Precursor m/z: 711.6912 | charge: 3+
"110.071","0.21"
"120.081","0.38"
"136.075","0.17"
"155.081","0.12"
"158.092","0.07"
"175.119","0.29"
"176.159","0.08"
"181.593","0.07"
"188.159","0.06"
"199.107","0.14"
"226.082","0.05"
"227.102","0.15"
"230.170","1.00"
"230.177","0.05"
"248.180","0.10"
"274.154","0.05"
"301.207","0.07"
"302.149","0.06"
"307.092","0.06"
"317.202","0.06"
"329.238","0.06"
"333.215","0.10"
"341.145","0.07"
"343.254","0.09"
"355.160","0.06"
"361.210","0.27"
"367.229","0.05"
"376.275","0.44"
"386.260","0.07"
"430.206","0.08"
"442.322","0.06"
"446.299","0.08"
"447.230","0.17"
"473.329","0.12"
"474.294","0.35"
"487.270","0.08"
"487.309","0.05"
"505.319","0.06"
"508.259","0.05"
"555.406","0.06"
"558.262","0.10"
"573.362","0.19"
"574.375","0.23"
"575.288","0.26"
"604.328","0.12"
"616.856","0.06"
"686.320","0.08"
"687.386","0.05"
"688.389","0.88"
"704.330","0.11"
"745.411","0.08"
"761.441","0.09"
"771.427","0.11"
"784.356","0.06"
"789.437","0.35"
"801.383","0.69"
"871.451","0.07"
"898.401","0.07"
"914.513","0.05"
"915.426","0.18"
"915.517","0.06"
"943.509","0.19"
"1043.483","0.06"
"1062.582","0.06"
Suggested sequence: [TMT6plex]-MIVDTPGFQNPEQGGSAR
Est. probability: 99%
Theoretical neutral mass: 2132.0523 Da | Precursor mass error: -0.3 ppm | Intensity explained: 70% | Cleavages seen: 13 of 17 | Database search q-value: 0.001 | Neutral mass: 2132.052 Da | Peptide ends: one end was not made by the enzyme | Order not shown by the fragments: P6-G7, G14-A17
Identified fragments: 120.081 -> imm. F | 155.081 -> int PG | 158.092 -> y1-NH3 | 175.119 -> y1 | 199.107 -> int TP | 227.102 -> int PE | 230.170 -> whole tag | 302.149 -> int PGF | 333.215 -> a1 | 341.145 -> int NPE | 355.160 -> int PEQ | 361.210 -> b1 | 430.206 -> y5-NH3 | 446.299 -> a2 | 447.230 -> y5 | 474.294 -> b2 | 558.262 -> y6-NH3 | 573.362 -> b3 | 575.288 -> y6 | 686.320 -> y7-H2O | 688.389 -> b4 | 704.330 -> y7 | 761.441 -> a5 | 771.427 -> b5-H2O | 784.356 -> y8-NH3 | 789.437 -> b5 | 801.383 -> y8 | 898.401 -> y9-NH3 | 915.426 -> y9 | 915.517 -> a7 | 943.509 -> b7 | 1043.483 -> y10

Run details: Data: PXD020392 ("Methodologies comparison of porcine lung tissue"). Species sampled: Sus scrofa domesticus. The sample: material: lung tissue; tmt mix: control and hydrogen sulfide inhalation lung samples; fraction: fraction 4. For digestion, trypsin was used. Run on Orbitrap Fusion Lumos, fragmented with HCD.